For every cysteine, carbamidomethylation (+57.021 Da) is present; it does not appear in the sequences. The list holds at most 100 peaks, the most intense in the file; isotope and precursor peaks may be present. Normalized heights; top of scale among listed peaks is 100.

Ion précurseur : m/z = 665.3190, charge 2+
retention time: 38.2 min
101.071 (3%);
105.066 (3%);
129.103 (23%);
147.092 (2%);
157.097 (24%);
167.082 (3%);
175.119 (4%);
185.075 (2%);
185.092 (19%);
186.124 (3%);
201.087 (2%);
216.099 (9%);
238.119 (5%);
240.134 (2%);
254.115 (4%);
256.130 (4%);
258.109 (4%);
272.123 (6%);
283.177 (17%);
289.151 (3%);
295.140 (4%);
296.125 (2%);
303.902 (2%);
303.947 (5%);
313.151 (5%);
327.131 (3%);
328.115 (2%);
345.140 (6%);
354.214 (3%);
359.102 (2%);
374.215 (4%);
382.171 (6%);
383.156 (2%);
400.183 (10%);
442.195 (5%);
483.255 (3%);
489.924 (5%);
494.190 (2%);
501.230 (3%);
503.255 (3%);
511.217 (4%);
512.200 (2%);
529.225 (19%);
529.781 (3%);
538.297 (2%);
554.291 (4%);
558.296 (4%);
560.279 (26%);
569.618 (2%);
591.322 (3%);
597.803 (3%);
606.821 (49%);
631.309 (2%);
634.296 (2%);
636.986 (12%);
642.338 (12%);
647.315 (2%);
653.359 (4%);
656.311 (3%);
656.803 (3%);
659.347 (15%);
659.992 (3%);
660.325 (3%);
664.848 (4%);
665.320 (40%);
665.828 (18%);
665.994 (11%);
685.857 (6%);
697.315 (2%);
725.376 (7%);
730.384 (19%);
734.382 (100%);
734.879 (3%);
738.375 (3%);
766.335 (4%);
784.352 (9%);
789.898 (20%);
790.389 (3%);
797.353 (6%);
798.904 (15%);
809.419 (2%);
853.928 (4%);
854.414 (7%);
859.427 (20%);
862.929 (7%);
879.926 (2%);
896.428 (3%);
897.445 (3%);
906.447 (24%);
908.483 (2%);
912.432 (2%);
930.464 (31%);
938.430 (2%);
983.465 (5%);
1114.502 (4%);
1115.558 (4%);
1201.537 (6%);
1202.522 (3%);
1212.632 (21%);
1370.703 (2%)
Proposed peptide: KSMSVYCTPTR - 90%
Modified residues: only the fixed ones
Elemental formula: C55H92N16O18S2
Calculated mass: 1328.6217 Da
Explained intensity: 12%
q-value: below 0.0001
Protein: Sarcoplasmic/endoplasmic reticulum calcium ATPase 3 (Atp2a3, Q64518)
Measured neutral mass: 1328.623 Da
Stretches of unproven order: C7-T10
Marked peaks: 175.119 [y1], 634.296 [y5], 797.353 [y6], 896.428 [y7], 983.465 [y8], 1114.502 [y9], 1201.537 [y10], 656.311 [precursor-H2O(2+)], 656.803 [precursor-NH3(2+)], 665.320 [precursor(2+)], 665.828 [precursor(2+)+i]
Likely also present: SPSQEPSAPGKAEAVGEQAR (3+, m/z 666.00): 185.092 [b2], 272.123 [b3], 374.215 [y3], 400.183 [b4], 503.255 [y4], 529.225 [b5], 560.279 [y5], 659.347 [y6], 730.384 [y7], 784.352 [b8], 859.427 [y8], 930.464 [y9], 1212.632 [y12], 1370.703 [y14]

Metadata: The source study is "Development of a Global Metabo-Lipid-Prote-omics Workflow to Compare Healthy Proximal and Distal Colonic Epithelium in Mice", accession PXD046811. The sample was taken from Mus musculus. The sample: genotype: wild type; health: healthy. Proteins were cut into peptides with trypsin. Recorded with HCD fragmentation (instrument: Q Exactive HF-X).